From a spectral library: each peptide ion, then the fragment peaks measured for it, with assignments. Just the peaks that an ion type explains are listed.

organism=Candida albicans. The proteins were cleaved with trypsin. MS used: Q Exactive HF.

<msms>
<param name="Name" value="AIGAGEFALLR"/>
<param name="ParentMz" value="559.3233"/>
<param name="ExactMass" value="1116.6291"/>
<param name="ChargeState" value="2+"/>
<masses>120.081 157.134 175.119 185.128 242.149 472.325 619.392 748.435 805.456 876.490 933.514</masses>
<heights>10.69 59.11 12.02 22.22 13.35 9.04 17.52 7.92 30.19 11.80 100.00</heights>
<ann>"F immonium" "a2" "y1" "b2" "b3" "y4" "y5" "y6" "y7" "y8" "y9"</ann>
</msms>
Reliability: very strong, 99%

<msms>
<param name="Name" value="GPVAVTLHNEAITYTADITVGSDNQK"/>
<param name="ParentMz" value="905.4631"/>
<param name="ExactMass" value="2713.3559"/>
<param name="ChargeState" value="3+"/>
<masses>129.102 136.075 147.112 155.081 237.123 254.149 258.144 265.118 288.118 297.192 325.186 348.155 366.165 389.214 396.259 424.255 451.181 504.240 509.769 545.287 591.272 601.829 630.284 631.267 643.347 648.293 652.353 724.879 730.334 733.886 747.361 784.410 784.910 830.395 831.385 848.409 868.434 877.442 961.494 1018.529 1076.519 1089.566 1147.556 1202.651 1230.586 1248.604 1285.688 1303.698 1411.666 1466.763 1512.716 1753.874</masses>
<heights>28.98 18.40 5.81 8.64 15.19 7.96 5.32 14.86 10.51 4.78 10.01 16.31 5.28 16.15 4.99 7.26 11.33 12.34 6.14 14.58 29.35 7.23 6.81 6.20 20.69 100.00 14.62 9.16 5.64 4.91 46.92 6.56 9.07 5.27 5.75 92.09 5.53 8.84 31.23 14.20 54.44 40.36 38.84 67.53 5.15 26.29 17.15 21.57 12.10 8.94 8.26 5.07</heights>
<ann>"y1-H2O" "Y immonium" "y1" "b2" "int(TY-CO)" "b3" "y2-NH3" "int(TY)" "int(TAD)" "a4" "b4" "int(TYT-H2O)" "int(TYT)" "y3" "a5" "b5" "int(YTAD)" "y4" "b10^2" "b11^2" "y5" "b12^2" "y6-H2O" "y6-NH3" "b13-H2O^2" "y6" "b13^2" "b14-H2O^2" "y7-NH3" "b14^2" "y7" "b15^2" "b15^2 M+1" "y8-H2O" "y8-NH3" "y8" "b17-H2O^2" "b17^2" "y9" "b10" "y10" "b11" "y11" "b12" "y12-H2O" "y12" "b13-H2O" "b13" "y13" "b14" "y14" "b17"</ann>
</msms>
Reliability: very strong, 99%

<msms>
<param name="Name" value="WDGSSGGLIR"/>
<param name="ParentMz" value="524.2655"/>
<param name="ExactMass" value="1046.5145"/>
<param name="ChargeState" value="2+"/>
<masses>158.092 159.091 175.118 271.176 274.118 288.202 302.113 401.286 458.306 515.329 515.750 602.361 689.392 728.402 746.413 843.427 861.439</masses>
<heights>3.90 56.25 16.38 3.16 4.32 5.91 13.28 3.50 13.95 37.99 14.56 32.76 26.17 3.22 100.00 6.68 72.46</heights>
<ann>"y1-NH3" "W immonium" "y1" "y2-NH3" "a2" "y2" "b2" "y3" "y4" "y5" "prec-NH3^2" "y6" "y7" "y8-H2O" "y8" "y9-H2O" "y9"</ann>
</msms>
Reliability: very strong, 99%